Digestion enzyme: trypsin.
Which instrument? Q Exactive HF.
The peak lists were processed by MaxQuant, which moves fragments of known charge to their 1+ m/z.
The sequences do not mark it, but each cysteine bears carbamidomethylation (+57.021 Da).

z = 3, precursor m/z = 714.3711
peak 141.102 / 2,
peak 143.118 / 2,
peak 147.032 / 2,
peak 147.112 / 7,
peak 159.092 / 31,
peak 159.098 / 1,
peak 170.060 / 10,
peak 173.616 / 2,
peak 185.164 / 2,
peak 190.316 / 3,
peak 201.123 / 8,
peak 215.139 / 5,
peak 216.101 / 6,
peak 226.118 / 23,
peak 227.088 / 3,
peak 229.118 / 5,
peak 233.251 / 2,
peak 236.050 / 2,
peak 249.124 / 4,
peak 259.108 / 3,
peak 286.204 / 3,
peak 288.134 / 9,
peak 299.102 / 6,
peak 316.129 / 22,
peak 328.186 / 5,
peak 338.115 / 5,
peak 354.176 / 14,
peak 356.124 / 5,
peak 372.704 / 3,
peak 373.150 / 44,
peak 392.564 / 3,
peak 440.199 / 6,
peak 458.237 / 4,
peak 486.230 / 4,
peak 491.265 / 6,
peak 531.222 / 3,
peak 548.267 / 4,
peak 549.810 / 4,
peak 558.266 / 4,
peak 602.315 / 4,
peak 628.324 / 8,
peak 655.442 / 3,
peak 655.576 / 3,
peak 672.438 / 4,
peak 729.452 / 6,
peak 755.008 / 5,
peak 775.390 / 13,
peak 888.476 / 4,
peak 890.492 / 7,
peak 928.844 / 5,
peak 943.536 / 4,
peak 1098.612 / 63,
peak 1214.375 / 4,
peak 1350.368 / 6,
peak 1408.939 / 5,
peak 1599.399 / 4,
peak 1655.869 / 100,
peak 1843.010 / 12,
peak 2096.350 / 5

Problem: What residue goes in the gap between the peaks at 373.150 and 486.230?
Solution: gap=113.080; residue=leucine or isoleucine (L/I); residue mass=113.084

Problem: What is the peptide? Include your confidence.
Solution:
1. WEGLPQQGFPIIFHGVMGK [0.99]

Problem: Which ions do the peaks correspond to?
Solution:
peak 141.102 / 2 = unknown,
peak 143.118 / 2 = unknown,
peak 147.032 / 2 = unknown,
peak 147.112 / 7 = y1,
peak 159.092 / 31 = W immonium,
peak 159.098 / 1 = unknown,
peak 170.060 / 10 = unknown,
peak 173.616 / 2 = unknown,
peak 185.164 / 2 = unknown,
peak 190.316 / 3 = unknown,
peak 201.123 / 8 = unknown,
peak 215.139 / 5 = unknown,
peak 216.101 / 6 = unknown,
peak 226.118 / 23 = internal PQ,
peak 227.088 / 3 = unknown,
peak 229.118 / 5 = unknown,
peak 233.251 / 2 = unknown,
peak 236.050 / 2 = unknown,
peak 249.124 / 4 = unknown,
peak 259.108 / 3 = unknown,
peak 286.204 / 3 = unknown,
peak 288.134 / 9 = a2,
peak 299.102 / 6 = unknown,
peak 316.129 / 22 = b2,
peak 328.186 / 5 = unknown,
peak 338.115 / 5 = unknown,
peak 354.176 / 14 = internal PQQ,
peak 356.124 / 5 = unknown,
peak 372.704 / 3 = unknown,
peak 373.150 / 44 = b3,
peak 392.564 / 3 = unknown,
peak 440.199 / 6 = unknown,
peak 458.237 / 4 = a4,
peak 486.230 / 4 = b4,
peak 491.265 / 6 = y5,
peak 531.222 / 3 = unknown,
peak 548.267 / 4 = unknown,
peak 549.810 / 4 = y10^2,
peak 558.266 / 4 = internal PQQGF,
peak 602.315 / 4 = unknown,
peak 628.324 / 8 = y6,
peak 655.442 / 3 = unknown,
peak 655.576 / 3 = unknown,
peak 672.438 / 4 = unknown,
peak 729.452 / 6 = unknown,
peak 755.008 / 5 = unknown,
peak 775.390 / 13 = y7,
peak 888.476 / 4 = y8,
peak 890.492 / 7 = unknown,
peak 928.844 / 5 = unknown,
peak 943.536 / 4 = unknown,
peak 1098.612 / 63 = y10,
peak 1214.375 / 4 = unknown,
peak 1350.368 / 6 = unknown,
peak 1408.939 / 5 = unknown,
peak 1599.399 / 4 = unknown,
peak 1655.869 / 100 = y15,
peak 1843.010 / 12 = unknown,
peak 2096.350 / 5 = unknown

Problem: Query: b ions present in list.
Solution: b2, b3 and b4.

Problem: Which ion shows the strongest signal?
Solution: That's y15 at m/z 1655.869, in other words the last 15 residues (PQQGFPIIFHGVMGK), charge 1+.